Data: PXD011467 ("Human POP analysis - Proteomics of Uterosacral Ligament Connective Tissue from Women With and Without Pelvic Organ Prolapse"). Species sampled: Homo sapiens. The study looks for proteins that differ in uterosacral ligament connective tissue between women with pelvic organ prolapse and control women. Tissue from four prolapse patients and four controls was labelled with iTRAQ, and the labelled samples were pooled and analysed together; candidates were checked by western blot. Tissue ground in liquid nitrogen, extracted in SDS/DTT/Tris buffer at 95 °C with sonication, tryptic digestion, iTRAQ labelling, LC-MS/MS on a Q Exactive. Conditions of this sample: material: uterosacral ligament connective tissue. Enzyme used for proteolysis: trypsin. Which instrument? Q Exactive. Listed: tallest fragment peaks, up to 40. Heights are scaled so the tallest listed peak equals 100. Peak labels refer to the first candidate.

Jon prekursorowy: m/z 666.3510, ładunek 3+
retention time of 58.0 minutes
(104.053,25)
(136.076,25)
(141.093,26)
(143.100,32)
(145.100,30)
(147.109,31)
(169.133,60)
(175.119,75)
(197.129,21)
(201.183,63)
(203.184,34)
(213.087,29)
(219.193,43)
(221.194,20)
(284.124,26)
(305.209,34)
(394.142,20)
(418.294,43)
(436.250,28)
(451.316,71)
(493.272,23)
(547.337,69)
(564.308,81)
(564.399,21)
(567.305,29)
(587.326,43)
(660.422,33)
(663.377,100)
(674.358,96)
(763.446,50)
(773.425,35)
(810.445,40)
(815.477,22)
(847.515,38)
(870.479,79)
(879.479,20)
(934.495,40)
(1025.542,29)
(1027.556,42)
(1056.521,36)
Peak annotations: y1 +R (175.12) | y7 (587.33) | y8 +S (674.36) | y9 +V (773.43) | y10 +P (870.48) | b1 +[iTRAQ8plex]-M (436.25) | b2 +G (493.27) | b3 +A (564.31) | b4 +V (663.38) | b5 +F (810.45) | b7 +MD (1056.52) | int(DAP) (284.12) | int(FMD) (394.14) | imm. M (104.05)
First choice: [iTRAQ8plex]-MGAVFMDAPVSGGVGAAR
Estimated confidence: 90%
Other contenders: -
Calculated mass: 1996.0177 Da
Precursor mass error: +6.7 ppm
Bonds covered: 11 of 17
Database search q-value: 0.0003
Source protein: 3-hydroxyisobutyrate dehydrogenase, mitochondrial (HIBADH, P31937)
Location: 150-167
Organism: Homo sapiens
Order not shown by the fragments: M6-D7, G12-A17